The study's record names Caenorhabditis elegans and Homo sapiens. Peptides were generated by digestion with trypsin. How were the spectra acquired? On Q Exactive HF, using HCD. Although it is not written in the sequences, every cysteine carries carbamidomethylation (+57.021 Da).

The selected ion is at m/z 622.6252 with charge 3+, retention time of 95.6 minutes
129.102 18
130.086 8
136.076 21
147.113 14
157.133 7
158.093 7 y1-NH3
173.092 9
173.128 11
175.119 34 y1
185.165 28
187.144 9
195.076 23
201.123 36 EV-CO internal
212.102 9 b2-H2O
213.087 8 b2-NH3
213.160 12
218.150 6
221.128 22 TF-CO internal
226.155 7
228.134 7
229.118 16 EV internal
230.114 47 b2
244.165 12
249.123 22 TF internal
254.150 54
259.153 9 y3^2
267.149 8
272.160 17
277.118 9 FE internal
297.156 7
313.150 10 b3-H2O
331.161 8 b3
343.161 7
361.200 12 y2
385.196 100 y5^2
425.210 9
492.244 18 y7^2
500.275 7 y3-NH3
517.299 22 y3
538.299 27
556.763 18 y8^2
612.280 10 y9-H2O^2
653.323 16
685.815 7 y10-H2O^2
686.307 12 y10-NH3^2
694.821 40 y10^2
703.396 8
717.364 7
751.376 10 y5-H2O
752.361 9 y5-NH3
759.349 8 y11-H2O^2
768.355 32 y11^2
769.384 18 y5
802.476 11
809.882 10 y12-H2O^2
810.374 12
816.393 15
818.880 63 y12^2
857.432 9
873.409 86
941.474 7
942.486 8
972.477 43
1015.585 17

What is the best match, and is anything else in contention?
TQTFFEEVDHDRWR (confidence 99%)
Likely also present: GTIVGYDISYR (2+, m/z 622.32): b3 272.160, y4 538.299, y5 653.323, y6 816.393, y7 873.409, y8 972.477